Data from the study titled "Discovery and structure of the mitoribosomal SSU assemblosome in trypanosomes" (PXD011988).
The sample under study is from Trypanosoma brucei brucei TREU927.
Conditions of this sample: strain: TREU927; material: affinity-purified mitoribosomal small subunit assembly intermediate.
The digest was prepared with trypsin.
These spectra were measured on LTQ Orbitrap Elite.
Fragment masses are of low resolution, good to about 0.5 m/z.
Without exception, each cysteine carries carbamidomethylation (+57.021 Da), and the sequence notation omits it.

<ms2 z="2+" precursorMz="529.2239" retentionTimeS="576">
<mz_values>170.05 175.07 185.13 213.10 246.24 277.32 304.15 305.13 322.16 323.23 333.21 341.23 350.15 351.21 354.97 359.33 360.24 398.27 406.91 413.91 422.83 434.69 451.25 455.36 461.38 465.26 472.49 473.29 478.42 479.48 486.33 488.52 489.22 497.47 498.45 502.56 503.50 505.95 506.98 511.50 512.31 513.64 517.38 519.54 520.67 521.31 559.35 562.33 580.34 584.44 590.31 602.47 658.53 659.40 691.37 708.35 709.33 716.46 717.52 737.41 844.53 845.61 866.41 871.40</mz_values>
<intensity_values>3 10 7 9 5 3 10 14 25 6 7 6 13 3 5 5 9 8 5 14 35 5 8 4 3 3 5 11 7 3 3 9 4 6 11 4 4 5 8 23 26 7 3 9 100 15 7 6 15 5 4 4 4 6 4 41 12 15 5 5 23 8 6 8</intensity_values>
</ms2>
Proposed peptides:
  WYQEM[Oxidation]ER [confident]
Modified residues: oxidation on M5 | Chemical formula: C46H64N12O15S | Calculated monoisotopic mass: 1056.4335 Da | Error: -0.2 ppm | Taxon: Trypanosoma brucei | Residues whose order the peaks leave open: none
Identified fragments: y1 175.07, y2 304.15, y3 451.25, y4 580.34, y5 708.35, y6 871.40, b2 350.15, y4-18 562.33, y5-17 691.37, b4-17 590.31, b6-17 866.41, a2 322.16, precursor-18(2+) 520.67, b2 13C 351.21, y5 13C 709.33